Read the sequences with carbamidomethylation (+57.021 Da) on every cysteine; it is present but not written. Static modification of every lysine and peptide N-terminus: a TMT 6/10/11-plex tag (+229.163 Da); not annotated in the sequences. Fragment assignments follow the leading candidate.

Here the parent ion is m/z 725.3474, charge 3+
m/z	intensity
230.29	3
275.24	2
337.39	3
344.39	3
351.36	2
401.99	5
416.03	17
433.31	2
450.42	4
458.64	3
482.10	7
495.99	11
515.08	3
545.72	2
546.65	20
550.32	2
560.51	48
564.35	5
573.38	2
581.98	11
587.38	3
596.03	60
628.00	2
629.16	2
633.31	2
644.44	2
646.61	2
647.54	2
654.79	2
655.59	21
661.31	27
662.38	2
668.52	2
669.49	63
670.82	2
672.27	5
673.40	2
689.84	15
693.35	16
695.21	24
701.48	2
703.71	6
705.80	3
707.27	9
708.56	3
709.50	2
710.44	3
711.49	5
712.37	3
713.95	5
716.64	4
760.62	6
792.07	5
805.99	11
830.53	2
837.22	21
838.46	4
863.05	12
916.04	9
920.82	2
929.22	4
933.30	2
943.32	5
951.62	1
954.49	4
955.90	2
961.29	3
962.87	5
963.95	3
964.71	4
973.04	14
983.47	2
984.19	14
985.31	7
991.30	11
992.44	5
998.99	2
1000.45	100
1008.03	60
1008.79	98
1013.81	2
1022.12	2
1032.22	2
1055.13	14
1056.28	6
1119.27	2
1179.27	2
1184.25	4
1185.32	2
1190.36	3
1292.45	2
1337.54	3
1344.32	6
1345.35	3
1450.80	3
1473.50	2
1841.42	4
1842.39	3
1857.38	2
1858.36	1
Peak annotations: 351.36 b(2)(2+), 416.03 b(3)(2+), 495.99 b(4)(2+), 560.51 b(5)(2+), 596.03 b(6)(2+), 669.49 b(7)(2+), 805.99 b(9)(2+), 830.53 b(3), 837.22 y(6), 863.05 b(10)(2+), 916.04 y(12)(2+), 984.19 y(7), 985.31 y(7)+i, 991.30 b(12)-H2O(2+), 1000.45 b(12)(2+), 1055.13 y(8), 1056.28 y(8)+i, 1119.27 b(5), 1184.25 y(9), 1185.32 y(9)+i, 1190.36 b(6), 1337.54 b(7), 1344.32 y(10), 1345.35 y(10)+i, 1450.80 b(8)
Proposed sequence: NKECEAFICNCDR, firm, 99%
Modified residues: only the fixed ones
Theoretical neutral mass: 2173.0120 Da
Precursor error: +3.8 ppm
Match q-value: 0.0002
Species: Homo sapiens
Precursor neutral mass: 2173.020 Da
Stretches of unproven order: C11-D12

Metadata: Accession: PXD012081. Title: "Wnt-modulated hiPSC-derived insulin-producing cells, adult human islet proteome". Source species: Homo sapiens. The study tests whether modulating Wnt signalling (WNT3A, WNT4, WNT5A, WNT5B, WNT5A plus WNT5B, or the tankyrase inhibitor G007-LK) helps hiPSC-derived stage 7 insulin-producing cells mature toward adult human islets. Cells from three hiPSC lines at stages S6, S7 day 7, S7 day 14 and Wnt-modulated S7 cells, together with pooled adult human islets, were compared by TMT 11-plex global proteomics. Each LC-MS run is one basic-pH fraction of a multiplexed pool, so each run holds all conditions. Experimental condition: run type: fraction series; material: hiPSC-derived pancreatic endocrine cells and adult pancreatic islets (mixed in TMT pool); extract: basic pH reversed-phase peptide fraction. The enzyme used for digestion was trypsin. Instrument: Orbitrap Fusion (fragmentation by CID). Fragment tolerance: 0.5 m/z.